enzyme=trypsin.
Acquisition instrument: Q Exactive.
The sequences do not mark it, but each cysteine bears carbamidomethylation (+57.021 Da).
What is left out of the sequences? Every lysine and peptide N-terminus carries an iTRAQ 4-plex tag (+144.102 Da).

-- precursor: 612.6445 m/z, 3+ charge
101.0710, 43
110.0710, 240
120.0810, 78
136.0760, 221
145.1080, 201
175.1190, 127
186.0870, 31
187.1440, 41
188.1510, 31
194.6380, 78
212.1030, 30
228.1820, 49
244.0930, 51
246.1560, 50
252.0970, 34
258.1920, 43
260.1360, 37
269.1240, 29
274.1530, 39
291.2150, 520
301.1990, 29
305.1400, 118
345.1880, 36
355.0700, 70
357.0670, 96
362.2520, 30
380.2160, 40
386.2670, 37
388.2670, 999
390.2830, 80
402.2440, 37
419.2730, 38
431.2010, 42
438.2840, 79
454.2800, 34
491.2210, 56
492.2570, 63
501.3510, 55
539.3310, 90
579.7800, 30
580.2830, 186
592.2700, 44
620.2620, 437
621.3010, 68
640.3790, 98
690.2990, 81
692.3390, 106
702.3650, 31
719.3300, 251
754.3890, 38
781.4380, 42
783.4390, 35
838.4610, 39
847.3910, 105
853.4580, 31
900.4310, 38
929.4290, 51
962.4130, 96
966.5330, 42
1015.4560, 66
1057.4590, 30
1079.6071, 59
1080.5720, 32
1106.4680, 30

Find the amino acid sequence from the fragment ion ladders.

Neutral precursor mass: 1834.912 Da, from m/z 612.6445 at charge 3+.

Reading the y ions from the C-terminus, with water plus a proton (19.018) as the start:
y1 291.2150: +272.1972 = K(+144.10)
y2 388.2670: +97.0520 = P
y3 501.3510: +113.0840 = L/I
End of the y ladder to MH+: 1334.57 = an unresolved gap

b series (read from the N-terminus; start 1.007, a proton):
b1 305.1400: +304.1327 = C(+57.02) with the terminal +144.10
b2 491.2210: +186.0810 = W
b3 620.2620: +129.0410 = E
b4 719.3300: +99.0680 = V
b5 847.3910: +128.0610 = Q
b6 962.4130: +115.0220 = D
b8 1106.4680: +144.0550 = a gap consistent with G + S

The complement of y 501.3510 lies 229.11 from b 1106.4680: a gap consistent with Q + T

Combined: CWEVQD<144.0550><229.11>LPK. These steps give only the mass of each gap. L = Leu or Ile.

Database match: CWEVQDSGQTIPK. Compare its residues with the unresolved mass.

144.0550: SG, 144.053 by calculation
229.11: QT, 229.106 by calculation
The peptide's calculated mass is 1834.913 Da.

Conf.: 0.99
Ions assigned: [(101.07, "imm(Q)"), (145.11, "whole tag"), (186.09, "int GQ"), (194.64, "y_2++"), (244.09, "int QD"), (291.22, "y_1"), (305.14, "b_1"), (388.27, "y_2"), (491.22, "b_2"), (501.35, "y_3"), (592.27, "a_3"), (620.26, "b_3"), (719.33, "b_4"), (847.39, "b_5"), (962.41, "b_6"), (1106.47, "b_8")]